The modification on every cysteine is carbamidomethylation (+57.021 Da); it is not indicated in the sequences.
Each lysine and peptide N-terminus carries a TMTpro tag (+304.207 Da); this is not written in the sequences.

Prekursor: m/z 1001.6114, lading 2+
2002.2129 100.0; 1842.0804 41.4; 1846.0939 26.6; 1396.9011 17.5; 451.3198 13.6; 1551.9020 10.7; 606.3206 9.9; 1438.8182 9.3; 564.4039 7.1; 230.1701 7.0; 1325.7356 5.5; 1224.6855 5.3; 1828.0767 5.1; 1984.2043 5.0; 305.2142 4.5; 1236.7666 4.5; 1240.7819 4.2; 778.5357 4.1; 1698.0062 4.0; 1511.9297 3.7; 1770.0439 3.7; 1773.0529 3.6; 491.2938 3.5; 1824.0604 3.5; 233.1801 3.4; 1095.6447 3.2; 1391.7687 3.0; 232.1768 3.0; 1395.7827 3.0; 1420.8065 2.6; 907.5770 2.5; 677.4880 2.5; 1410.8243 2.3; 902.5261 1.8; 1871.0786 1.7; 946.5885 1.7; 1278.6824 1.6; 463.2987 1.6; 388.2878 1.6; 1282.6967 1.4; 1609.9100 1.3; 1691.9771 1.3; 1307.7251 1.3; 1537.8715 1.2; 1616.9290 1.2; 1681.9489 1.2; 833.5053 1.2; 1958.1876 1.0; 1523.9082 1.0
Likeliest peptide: WDGKETIIK
Conf.: near certain
Chemical formula: C74[13C]21H155N15[15N]6O24 | Precursor error: +0.1 ppm | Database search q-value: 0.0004 | Species: Python bivittatus | Measured neutral mass: 2001.208 Da | Order taken from the database: G3-K4
Explained peaks:
2002.2129 100.0 [precursor]; 1842.0804 41.4 [n/a]; 1846.0939 26.6 [n/a]; 1396.9011 17.5 [y7]; 451.3198 13.6 [y1]; 1551.9020 10.7 [b8]; 606.3206 9.9 [b2]; 1438.8182 9.3 [b7]; 564.4039 7.1 [y2]; 230.1701 7.0 [n/a]; 1325.7356 5.5 [b6]; 1224.6855 5.3 [b5]; 1828.0767 5.1 [n/a]; 1984.2043 5.0 [n/a]; 305.2142 4.5 [whole tag]; 1236.7666 4.5 [n/a]; 1240.7819 4.2 [n/a]; 778.5357 4.1 [y4]; 1698.0062 4.0 [n/a]; 1511.9297 3.7 [y8]; 1770.0439 3.7 [n/a]; 1773.0529 3.6 [n/a]; 491.2938 3.5 [b1]; 1824.0604 3.5 [n/a]; 233.1801 3.4 [n/a]; 1095.6447 3.2 [b4]; 1391.7687 3.0 [n/a]; 232.1768 3.0 [n/a]; 1395.7827 3.0 [n/a]; 1420.8065 2.6 [b7-H2O]; 907.5770 2.5 [y5]; 677.4880 2.5 [y3]; 1410.8243 2.3 [a7]; 902.5261 1.8 [n/a]; 1871.0786 1.7 [n/a]; 946.5885 1.7 [n/a]; 1278.6824 1.6 [n/a]; 463.2987 1.6 [a1]; 388.2878 1.6 [n/a]; 1282.6967 1.4 [n/a]; 1609.9100 1.3 [n/a]; 1691.9771 1.3 [n/a]; 1307.7251 1.3 [b6-H2O]; 1537.8715 1.2 [n/a]; 1616.9290 1.2 [n/a]; 1681.9489 1.2 [n/a]; 833.5053 1.2 [n/a]; 1958.1876 1.0 [n/a]; 1523.9082 1.0 [a8]

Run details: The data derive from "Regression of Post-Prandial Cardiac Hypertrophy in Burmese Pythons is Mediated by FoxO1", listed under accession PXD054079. The specimen is from Python bivittatus. Recorded for this sample: material: heart ventricle tissue; mixed: pooled feeding timepoints (TMT multiplex). Enzyme used for proteolysis: trypsin. Spectra from Q Exactive HF-X. Processing: isotope clusters collapsed and converted to charge 1; other peaks left as measured.